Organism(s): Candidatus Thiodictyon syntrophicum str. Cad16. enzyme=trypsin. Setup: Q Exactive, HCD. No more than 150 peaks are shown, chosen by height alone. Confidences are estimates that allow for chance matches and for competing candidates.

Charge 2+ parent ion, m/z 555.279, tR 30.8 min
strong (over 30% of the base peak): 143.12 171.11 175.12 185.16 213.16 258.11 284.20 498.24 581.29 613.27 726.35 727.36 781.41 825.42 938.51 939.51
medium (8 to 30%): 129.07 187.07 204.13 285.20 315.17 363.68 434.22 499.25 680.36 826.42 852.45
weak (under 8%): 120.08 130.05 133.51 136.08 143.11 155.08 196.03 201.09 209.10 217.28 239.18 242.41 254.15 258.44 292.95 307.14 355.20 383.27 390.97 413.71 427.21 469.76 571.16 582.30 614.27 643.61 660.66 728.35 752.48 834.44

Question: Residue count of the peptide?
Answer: Its length is 11 residues.

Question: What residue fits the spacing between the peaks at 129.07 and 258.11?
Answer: The step is 129.04; glutamate (E) has residue mass 129.04 and matches it.

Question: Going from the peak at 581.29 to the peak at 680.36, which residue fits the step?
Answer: The gap equals 99.07 and corresponds to valine (V), which has a residue mass of 99.07.

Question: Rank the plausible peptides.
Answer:
1) AGEATVFTEGK: 99%

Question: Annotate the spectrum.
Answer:
120.08 imm. F
129.07 b2
204.13 y2
258.11 b3
315.17 y3-18
434.22 y4
581.29 y5
582.30 y5 13C
680.36 y6
781.41 y7
834.44 y8-18
852.45 y8
Apparently also in the isolation window: AVIVLDAHDR/2 at m/z 554.81, with b2 171.11, y1 175.12, b3 284.20, b4 383.27, y3 427.21, y4 498.24, y5 613.27, y6 726.35, y7 825.42, y8 938.51